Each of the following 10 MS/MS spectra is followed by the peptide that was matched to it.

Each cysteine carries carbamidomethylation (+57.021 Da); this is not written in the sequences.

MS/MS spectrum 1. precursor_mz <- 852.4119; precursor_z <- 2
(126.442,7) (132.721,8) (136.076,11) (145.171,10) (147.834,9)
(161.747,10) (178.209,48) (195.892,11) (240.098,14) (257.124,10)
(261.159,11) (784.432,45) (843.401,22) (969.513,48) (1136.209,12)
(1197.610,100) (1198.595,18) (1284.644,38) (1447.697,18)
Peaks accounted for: 784.432 [y8]; 969.513 [y11 +GGA]; 1197.610 [y13 +PM]; 1284.644 [y14 +S]; 1447.697 [y15 +Y]; 257.124 [b2 +QQ]; 240.098 [b2-NH3]; 843.401 [precursor-H2O++]; 136.076 [imm(Y)]
Top candidate: QQYSPMGGAPASPSVAR
P(correct): 0.90

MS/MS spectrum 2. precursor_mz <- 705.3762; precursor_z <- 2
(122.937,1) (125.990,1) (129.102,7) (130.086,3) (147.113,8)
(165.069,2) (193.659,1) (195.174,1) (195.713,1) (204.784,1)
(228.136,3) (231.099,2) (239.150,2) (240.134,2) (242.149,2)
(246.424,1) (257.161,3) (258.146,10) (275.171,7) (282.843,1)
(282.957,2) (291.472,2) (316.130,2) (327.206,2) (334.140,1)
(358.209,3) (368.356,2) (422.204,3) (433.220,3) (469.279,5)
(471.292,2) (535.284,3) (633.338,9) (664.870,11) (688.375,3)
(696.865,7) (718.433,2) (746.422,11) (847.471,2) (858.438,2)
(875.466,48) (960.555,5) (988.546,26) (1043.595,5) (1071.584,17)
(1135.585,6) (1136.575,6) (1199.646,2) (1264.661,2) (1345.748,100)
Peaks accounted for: 147.113 [y1 +K]; 275.171 [y2 +Q]; 422.204 [y3 +M(ox)]; 535.284 [y4 +L]; 433.220 [b3 +RFE]; 633.338 [b5 +TV]; 746.422 [b6 +L]; 875.466 [b7 +E]; 988.546 [b8 +L]; 1135.585 [b9 +M(ox)]; 129.102 [y1-H2O]; 130.086 [y1-NH3]; 257.161 [y2-H2O]; 258.146 [y2-NH3]; 358.209 [y3-CH4SO]; 471.292 [y4-CH4SO]; 858.438 [b7-NH3]; 1071.584 [b9-CH4SO]; 1199.646 [b10-CH4SO]; 847.471 [a7]; 960.555 [a8]; 696.865 [precursor-NH3++]; 231.099 [int(ET)]
Top candidate: RFETVLELM(ox)QK
P(correct): 0.99

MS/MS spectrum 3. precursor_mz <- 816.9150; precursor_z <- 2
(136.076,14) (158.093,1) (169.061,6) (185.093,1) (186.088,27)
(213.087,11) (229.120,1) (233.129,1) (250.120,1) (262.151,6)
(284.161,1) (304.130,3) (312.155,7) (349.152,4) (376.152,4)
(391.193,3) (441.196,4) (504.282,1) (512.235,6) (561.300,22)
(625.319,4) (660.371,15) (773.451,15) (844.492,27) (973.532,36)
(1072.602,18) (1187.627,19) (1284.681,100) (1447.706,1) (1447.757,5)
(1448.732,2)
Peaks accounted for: 262.151 [y2 +SR]; 391.193 [y3 +E]; 504.282 [y4 +L]; 561.300 [y5 +G]; 660.371 [y6 +V]; 773.451 [y7 +L]; 844.492 [y8 +A]; 973.532 [y9 +E]; 1072.602 [y10 +V]; 1187.627 [y11 +D]; 1284.681 [y12 +P]; 1447.757 [y13 +Y]; 186.088 [b2 +AN]; 349.152 [b3 +Y]; 169.061 [b2-NH3]; 158.093 [a2]; 185.093 [int(PD-CO)]; 213.087 [int(PD)]; 229.120 [int(VE)]; 312.155 [int(PDV)]; 376.152 [int(YPD)]; 441.196 [int(PDVE)]; 512.235 [int(PDVEA)]; 625.319 [int(PDVEAL)]; 136.076 [imm(Y)]
Top candidate: ANYPDVEALVGLESR
P(correct): 0.99

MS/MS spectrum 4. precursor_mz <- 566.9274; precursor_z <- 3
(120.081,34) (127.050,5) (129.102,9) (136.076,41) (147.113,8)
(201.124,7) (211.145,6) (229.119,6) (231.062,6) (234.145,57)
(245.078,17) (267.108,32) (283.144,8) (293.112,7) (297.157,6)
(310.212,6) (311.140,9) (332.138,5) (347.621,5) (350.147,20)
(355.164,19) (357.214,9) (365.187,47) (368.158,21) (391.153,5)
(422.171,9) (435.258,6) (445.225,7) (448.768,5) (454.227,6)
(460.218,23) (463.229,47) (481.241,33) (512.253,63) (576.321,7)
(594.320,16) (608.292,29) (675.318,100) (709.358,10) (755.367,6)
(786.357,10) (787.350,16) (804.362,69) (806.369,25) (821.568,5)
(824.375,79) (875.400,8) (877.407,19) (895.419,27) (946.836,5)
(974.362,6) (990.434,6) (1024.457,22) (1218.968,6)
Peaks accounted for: 147.113 [y1 +K]; 234.145 [y2 +S]; 365.187 [y3 +M]; 512.253 [y4 +F]; 675.318 [y5 +Y]; 804.362 [y6 +E]; 875.400 [y7 +A]; 990.434 [y8 +D]; 267.108 [b2 +EH]; 368.158 [b3 +T]; 481.241 [b4 +I]; 594.320 [b5 +L]; 709.358 [b6 +D]; 824.375 [b7 +D]; 895.419 [b8 +A]; 1024.457 [b9 +E]; 129.102 [y1-H2O]; 786.357 [y6-H2O]; 350.147 [b3-H2O]; 463.229 [b4-H2O]; 576.321 [b5-H2O]; 806.369 [b7-H2O]; 877.407 [b8-H2O]; 201.124 [int(LD-CO)]; 229.119 [int(LD)]; 231.062 [int(DD)]; 283.144 [int(YF-CO)]; 293.112 [int(EY)]; 311.140 [int(YF)]; 120.081 [imm(F)]; 136.076 [imm(Y)]
Top candidate: EHTILDDAEYFMSK
P(correct): 0.99

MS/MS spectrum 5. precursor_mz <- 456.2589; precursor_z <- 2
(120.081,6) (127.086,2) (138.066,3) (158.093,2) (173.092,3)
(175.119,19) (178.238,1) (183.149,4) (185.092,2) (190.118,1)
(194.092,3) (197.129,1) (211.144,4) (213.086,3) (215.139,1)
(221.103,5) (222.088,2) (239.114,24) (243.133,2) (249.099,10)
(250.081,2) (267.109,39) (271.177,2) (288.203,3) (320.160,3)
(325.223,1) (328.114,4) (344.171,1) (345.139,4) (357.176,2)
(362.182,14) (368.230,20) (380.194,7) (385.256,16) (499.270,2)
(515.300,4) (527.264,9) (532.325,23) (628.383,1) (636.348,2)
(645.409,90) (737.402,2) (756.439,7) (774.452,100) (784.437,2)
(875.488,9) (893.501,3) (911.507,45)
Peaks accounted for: 175.119 [y1 +R]; 288.203 [y2 +I]; 385.256 [y3 +P]; 532.325 [y4 +F]; 645.409 [y5 +L]; 774.452 [y6 +E]; 267.109 [b2 +HE]; 380.194 [b3 +L]; 527.264 [b4 +F]; 737.402 [b6 +PI]; 158.093 [y1-NH3]; 271.177 [y2-NH3]; 368.230 [y3-NH3]; 515.300 [y4-NH3]; 628.383 [y5-NH3]; 756.439 [y6-H2O]; 249.099 [b2-H2O]; 362.182 [b3-H2O]; 239.114 [a2]; 499.270 [a4]; 911.507 [precursor]; 183.149 [int(PI-CO)]; 211.144 [int(PI)]; 215.139 [int(EL-CO)]; 243.133 [int(EL)]; 120.081 [imm(F)]
Top candidate: HELFPIR
P(correct): 0.99

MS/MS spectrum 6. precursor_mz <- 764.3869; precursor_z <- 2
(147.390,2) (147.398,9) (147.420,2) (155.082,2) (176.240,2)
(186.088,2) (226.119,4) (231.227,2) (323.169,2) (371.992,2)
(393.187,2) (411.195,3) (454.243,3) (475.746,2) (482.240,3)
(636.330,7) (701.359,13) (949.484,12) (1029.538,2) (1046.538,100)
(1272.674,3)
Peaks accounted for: 949.484 [y11]; 1046.538 [y12 +P]; 636.330 [y15++ +PGA]; 186.088 [b3 +AGG]; 411.195 [b6 +APG]; 482.240 [b7 +A]; 393.187 [b6-H2O]; 454.243 [a7]; 155.082 [int(PG)]; 226.119 [int(GAP)]; 323.169 [int(PGAP)]
Top candidate: AGGAPGAPPGGPPGGTPGR
P(correct): 0.90

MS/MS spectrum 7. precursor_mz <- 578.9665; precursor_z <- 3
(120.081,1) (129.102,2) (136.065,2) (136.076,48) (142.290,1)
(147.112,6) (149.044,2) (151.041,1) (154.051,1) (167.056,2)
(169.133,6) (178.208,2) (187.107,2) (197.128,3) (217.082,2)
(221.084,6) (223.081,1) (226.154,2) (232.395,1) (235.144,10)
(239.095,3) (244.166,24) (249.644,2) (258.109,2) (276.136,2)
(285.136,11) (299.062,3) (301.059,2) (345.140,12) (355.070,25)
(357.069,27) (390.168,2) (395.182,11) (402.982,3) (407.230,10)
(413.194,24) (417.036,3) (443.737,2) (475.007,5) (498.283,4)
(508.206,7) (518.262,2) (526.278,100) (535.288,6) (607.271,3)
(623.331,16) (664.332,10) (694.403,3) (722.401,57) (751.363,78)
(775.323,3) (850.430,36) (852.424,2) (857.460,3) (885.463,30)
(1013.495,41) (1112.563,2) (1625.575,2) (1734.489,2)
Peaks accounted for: 147.112 [y1 +K]; 244.166 [y2 +P]; 407.230 [y3 +Y]; 535.288 [y4 +Q]; 664.332 [y5 +E]; 751.363 [y6 +S]; 850.430 [y7 +V]; 1013.495 [y8 +Y]; 1112.563 [y9 +V]; 285.136 [b2 +HF]; 413.194 [b3 +Q]; 526.278 [b4 +I]; 623.331 [b5 +P]; 722.401 [b6 +V]; 885.463 [b7 +Y]; 129.102 [y1-H2O]; 226.154 [y2-H2O]; 518.262 [y4-NH3]; 395.182 [b3-H2O]; 498.283 [a4]; 694.403 [a6]; 169.133 [int(PV-CO)]; 187.107 [int(VS)]; 197.128 [int(PV)]; 217.082 [int(SE)]; 258.109 [int(EQ)]; 276.136 [int(FQ)]; 345.140 [int(SEQ)]; 508.206 [int(SEQY)]; 120.081 [imm(F)]; 136.076 [imm(Y)]
Top candidate: HFQIPVYVSEQYPK
P(correct): 0.99

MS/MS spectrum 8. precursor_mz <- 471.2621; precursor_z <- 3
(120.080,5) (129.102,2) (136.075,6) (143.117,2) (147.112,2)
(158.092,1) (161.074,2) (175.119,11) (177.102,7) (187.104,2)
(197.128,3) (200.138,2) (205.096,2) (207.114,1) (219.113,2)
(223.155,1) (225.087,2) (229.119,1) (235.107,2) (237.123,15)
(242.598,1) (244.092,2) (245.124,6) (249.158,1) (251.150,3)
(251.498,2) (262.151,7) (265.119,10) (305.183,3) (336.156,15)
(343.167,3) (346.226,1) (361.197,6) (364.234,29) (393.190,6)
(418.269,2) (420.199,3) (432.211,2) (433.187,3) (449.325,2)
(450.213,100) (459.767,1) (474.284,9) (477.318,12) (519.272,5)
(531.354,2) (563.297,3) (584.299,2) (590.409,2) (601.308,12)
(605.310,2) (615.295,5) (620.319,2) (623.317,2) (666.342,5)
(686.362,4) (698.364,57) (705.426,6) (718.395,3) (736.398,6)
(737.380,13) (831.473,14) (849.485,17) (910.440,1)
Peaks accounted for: 175.119 [y1 +R]; 262.151 [y2 +S]; 393.190 [y3 +M]; 450.213 [y4 +G]; 563.297 [y5 +I]; 620.319 [y6 +G]; 364.234 [b3 +LLH]; 477.318 [b4 +I]; 705.426 [b6 +ID]; 849.485 [b8 +SG]; 158.092 [y1-NH3]; 245.124 [y2-NH3]; 433.187 [y4-NH3]; 584.299 [y11-H2O++]; 346.226 [b3-H2O]; 831.473 [b8-H2O]; 449.325 [a4]; 223.155 [int(LH-CO)]; 229.119 [int(ID)]; 251.150 [int(LH)]
Top candidate: LLHIIDSGIGMSR
P(correct): 0.99

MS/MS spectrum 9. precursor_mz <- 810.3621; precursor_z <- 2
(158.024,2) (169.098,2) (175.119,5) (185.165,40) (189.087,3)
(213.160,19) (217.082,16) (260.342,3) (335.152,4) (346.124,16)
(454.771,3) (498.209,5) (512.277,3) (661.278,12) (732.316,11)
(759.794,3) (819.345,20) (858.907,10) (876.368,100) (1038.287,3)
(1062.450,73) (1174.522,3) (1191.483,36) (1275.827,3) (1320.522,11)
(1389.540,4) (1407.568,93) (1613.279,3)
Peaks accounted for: 175.119 [y1 +R]; 335.152 [y2 +C]; 498.209 [y3 +Y]; 661.278 [y4 +Y]; 732.316 [y5 +A]; 819.345 [y6 +S]; 876.368 [y7 +G]; 1062.450 [y8 +W]; 1191.483 [y9 +E]; 1320.522 [y10 +E]; 1407.568 [y11 +S]; 213.160 [b2 +IV]; 1389.540 [y11-H2O]; 185.165 [a2]; 189.087 [int(SE-CO)]; 217.082 [int(SE)]; 346.124 [int(SEE)]
Top candidate: IVSEEWGSAYYCR
P(correct): 0.99

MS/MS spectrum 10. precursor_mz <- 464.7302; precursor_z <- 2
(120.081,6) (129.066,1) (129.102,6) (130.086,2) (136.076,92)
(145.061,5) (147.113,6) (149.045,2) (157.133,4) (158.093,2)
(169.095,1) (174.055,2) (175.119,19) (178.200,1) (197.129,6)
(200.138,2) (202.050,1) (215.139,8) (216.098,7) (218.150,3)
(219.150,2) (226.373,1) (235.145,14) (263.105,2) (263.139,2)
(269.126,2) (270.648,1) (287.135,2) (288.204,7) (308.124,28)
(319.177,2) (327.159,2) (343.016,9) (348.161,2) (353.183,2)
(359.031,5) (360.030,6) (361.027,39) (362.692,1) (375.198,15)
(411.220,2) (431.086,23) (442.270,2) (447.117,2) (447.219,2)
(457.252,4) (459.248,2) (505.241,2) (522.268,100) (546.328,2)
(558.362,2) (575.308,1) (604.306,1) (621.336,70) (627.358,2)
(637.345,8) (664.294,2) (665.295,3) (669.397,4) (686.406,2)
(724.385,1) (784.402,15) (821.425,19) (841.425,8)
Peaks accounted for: 175.119 [y1 +R]; 375.198 [y3 +AE]; 522.268 [y4 +F]; 621.336 [y5 +V]; 784.402 [y6 +Y]; 841.425 [y7 +G]; 145.061 [b2 +SG]; 308.124 [b3 +Y]; 158.093 [y1-NH3]; 287.135 [y2-NH3]; 505.241 [y4-NH3]; 604.306 [y5-NH3]; 235.145 [int(YV-CO)]; 263.139 [int(YV)]; 120.081 [imm(F)]; 136.076 [imm(Y)]
Top candidate: SGYVFAER
P(correct): 0.99

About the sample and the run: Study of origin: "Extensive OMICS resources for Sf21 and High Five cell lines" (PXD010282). The study covers Spodoptera frugiperda and Trichoplusia ni. Digested with trypsin. Multiply charged fragments may be listed at their singly charged m/z, since the data were charge-deconvoluted.